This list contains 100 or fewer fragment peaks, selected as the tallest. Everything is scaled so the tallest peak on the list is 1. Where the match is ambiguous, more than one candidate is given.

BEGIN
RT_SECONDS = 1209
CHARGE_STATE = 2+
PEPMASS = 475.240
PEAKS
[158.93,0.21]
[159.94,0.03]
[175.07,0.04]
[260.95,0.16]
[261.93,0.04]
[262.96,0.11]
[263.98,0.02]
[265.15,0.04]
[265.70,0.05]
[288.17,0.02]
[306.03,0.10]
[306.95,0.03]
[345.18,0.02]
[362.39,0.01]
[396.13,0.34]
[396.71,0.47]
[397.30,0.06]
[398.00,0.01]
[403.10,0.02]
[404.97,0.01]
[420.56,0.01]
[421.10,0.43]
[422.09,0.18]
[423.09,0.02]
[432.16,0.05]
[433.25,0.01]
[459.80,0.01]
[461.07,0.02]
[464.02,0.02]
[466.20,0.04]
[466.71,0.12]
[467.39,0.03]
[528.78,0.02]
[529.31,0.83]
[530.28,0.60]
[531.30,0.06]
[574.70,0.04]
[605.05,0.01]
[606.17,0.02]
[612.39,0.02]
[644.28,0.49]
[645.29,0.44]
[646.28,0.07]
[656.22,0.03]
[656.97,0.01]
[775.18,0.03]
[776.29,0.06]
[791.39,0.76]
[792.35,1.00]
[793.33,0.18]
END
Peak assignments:
175.07,y1
345.18,y3
432.16,y4
529.31,y5
265.15,y5^2
644.28,y6
791.39,y7
396.13,y7^2
158.93,b2
306.03,b3
421.10,b4
775.18,b8
466.20,p-18^2
433.25,y4 13C
Top candidate: SAFDPSGIR - 99%
Modifications: none | Calculated mass: 948.4665 Da | Matched intensity: 46% | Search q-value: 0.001 | Source protein: Serine hydroxymethyltransferase (glyA, Q9HPY5) | Location: 353-361 | Taxon: Halobacterium salinarum

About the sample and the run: Species in the dataset: Halobacterium salinarum and Homo sapiens. Experimental condition: strain: NRC-1; material: gas vesicle-depleted cell lysate; medium: complex Halobacterium medium with trace metals (CM+). The proteins had been digested by trypsin. Spectra were acquired by CID fragmentation; the instrument was LTQ Orbitrap. Expect fragment mass errors of up to 0.5 m/z.